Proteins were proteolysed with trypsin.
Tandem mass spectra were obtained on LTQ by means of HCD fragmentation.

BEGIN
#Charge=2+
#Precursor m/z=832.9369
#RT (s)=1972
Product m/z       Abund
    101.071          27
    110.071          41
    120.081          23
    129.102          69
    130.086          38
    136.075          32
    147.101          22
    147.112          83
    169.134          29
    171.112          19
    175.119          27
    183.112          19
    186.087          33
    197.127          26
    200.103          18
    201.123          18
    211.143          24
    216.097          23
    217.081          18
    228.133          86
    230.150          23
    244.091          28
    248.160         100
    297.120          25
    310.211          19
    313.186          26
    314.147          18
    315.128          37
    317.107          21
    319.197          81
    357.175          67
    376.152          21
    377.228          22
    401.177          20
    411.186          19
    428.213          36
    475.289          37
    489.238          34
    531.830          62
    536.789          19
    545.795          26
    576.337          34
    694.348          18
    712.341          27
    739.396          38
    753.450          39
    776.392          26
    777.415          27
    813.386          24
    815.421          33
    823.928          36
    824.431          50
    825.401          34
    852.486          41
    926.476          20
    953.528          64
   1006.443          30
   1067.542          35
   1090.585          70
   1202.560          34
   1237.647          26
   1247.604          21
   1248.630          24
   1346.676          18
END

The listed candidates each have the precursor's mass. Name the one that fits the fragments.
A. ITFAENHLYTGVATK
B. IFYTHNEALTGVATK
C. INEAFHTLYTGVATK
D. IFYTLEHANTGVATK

Best fit: C
Matched b and y ions: 12 for A, 8 for B, 20 for C and 8 for D.

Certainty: 0.99
Peak labels:
147.112	y1 +K
248.160	y2 +T
319.197	y3 +A
475.289	y5 +GV
576.337	y6 +T
739.396	y7 +Y
852.486	y8 +L
953.528	y9 +T
1090.585	y10 +H
545.795	y10++
1237.647	y11 +F
776.392	y14++ +NEA
228.133	b2 +IN
357.175	b3 +E
428.213	b4 +A
712.341	b6 +FH
813.386	b7 +T
926.476	b8 +L
1247.604	b11 +YTG
1346.676	b12 +V
129.102	y1-H2O
130.086	y1-NH3
230.150	y2-H2O
536.789	y10-H2O++
411.186	b4-NH3
823.928	prec-H2O++
171.112	internal-VA
216.097	internal-NE-CO
244.091	internal-NE
297.120	internal-NEA-H2O
315.128	internal-NEA
110.071	immonium H
120.081	immonium F
136.075	immonium Y
824.431	prec-H2O++ isotope